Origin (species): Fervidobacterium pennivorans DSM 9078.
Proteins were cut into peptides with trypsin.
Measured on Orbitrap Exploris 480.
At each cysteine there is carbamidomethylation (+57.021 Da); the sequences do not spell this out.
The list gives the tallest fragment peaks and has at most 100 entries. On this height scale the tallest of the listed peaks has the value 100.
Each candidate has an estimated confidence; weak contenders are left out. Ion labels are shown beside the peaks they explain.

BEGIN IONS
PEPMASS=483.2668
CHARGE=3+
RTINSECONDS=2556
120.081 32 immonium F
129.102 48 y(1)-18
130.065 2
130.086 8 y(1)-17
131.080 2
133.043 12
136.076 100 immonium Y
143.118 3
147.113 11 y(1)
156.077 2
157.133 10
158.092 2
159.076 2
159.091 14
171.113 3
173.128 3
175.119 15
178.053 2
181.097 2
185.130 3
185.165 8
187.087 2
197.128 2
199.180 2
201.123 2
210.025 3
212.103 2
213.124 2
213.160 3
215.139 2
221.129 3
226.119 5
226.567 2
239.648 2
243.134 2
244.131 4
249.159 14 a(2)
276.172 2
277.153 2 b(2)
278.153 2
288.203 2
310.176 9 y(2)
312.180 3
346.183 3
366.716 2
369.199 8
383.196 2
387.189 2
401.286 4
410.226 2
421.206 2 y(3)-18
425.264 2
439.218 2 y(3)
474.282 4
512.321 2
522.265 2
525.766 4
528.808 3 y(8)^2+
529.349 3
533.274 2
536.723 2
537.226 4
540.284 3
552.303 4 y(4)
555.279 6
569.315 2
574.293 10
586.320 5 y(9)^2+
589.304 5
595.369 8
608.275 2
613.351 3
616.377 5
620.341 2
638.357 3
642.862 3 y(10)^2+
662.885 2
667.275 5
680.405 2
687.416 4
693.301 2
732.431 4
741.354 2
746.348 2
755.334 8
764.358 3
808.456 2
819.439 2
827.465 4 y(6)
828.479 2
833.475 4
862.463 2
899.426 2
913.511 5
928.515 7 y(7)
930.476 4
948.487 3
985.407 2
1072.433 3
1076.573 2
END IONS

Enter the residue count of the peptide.
Length: 11 residues.

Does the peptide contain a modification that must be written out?
No, none to report.

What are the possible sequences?
YLDKTFKIEYK (prob. 99%)

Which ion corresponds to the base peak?
The peak at m/z 136.076 is assigned to immonium Y, which represents the immonium ion of tyrosine.

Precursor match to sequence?
theoretical_mz=483.2659; error=+1.9 ppm.